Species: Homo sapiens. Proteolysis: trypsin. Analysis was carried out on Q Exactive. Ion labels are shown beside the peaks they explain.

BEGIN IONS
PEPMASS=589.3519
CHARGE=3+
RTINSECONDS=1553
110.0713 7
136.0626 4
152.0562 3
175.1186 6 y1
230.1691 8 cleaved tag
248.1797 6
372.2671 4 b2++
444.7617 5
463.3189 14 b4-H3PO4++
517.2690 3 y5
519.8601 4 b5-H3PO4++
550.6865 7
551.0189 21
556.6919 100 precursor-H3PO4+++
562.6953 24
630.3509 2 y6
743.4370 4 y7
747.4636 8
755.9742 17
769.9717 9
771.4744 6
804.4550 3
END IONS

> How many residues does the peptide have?
11 residues long.

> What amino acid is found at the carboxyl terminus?
R, arginine.

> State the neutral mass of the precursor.
Computed: 1765.034 Da. Method: (m/z − 1.00728) × 3.

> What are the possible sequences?
(tmt)-K(tmt)RLS(ph)IIGPTSR
Confidence: very strong

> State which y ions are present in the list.
y1, y5, y6 and y7.

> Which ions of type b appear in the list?
b2.